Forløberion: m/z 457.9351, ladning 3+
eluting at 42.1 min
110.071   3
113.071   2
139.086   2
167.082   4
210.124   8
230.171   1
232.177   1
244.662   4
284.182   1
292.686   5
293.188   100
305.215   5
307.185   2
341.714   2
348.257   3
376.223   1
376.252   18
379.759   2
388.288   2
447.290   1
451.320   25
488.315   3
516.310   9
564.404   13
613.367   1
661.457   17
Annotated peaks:
y1	451.320
y2	564.404
y3	661.457
y4^2	379.759
b1	376.252
b2	447.290
b3-98	516.310
b4-98	613.367
a1	348.257
cleaved tag	305.215
Best candidate: [TMTpro]-AAS[Phospho]PPLK[TMTpro] (99%)
Elemental formula: C47[13C]14H105N10[15N]4O18P; Monoisotopic mass: 1370.7820 Da; Precursor error: +1.1 ppm; Intensity explained: 40%; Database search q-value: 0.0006; Protein match: E3 ubiquitin-protein ligase DTX3L (DTX3L, Q8TDB6); Protein's organism: Homo sapiens; Measured neutral mass: 1370.783 Da; Stretches of unproven order: none

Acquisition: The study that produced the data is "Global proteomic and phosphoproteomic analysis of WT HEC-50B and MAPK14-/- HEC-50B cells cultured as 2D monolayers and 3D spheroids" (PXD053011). Sample from Homo sapiens. The protein sample was treated with trypsin for digestion. Mass spectrometer Orbitrap Exploris 480, fragmentation HCD.